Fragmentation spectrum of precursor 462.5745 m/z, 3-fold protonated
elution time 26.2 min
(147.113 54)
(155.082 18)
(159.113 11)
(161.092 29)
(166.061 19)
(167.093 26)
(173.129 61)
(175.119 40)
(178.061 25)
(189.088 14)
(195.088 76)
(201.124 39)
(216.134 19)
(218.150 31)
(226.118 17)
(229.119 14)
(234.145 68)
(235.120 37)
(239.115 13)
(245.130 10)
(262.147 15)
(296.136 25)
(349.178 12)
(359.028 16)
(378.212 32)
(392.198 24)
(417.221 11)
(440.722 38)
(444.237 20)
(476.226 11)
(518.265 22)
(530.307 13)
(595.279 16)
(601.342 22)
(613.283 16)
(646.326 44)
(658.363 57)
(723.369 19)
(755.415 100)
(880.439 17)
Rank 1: GHTPTHPGALNQR
Assignment confidence: 99%
Close rivals: none
Theoretical neutral mass: 1384.6960 Da; Explained intensity: 39%; Bonds covered: 8 of 12; Protein: Heparan sulfate proteoglycan 2 (Hspg2, F1LTJ5); Location: 664-676; Taxon: Rattus norvegicus; Measured neutral mass: 1384.702 Da
Fragment assignments:
| m/z | ion |
|---|---|
| 755.415 | y7 |
| 195.088 | b2 |
| 658.363 | y6 |
| 175.119 | y1 |
| 378.212 | y7++ |
| 167.093 | a2 |
| 296.136 | b3 |
| 601.342 | y5 |
| 226.118 | int. PGA |
| 613.283 | b6-H2O |
| 530.307 | y4 |
| 476.226 | b5-H2O |
| 417.221 | y3 |

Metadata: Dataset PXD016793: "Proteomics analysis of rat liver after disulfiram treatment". Sample species: Rattus norvegicus. Conditions of this sample: strain: Sprague-Dawley; material: liver; treatment: disulfiram; dose: 100 mg/kg body weight; medium: standard diet; time: 12 weeks. Proteolysis: trypsin. Note that the data were acquired on Q Exactive with HCD fragmentation.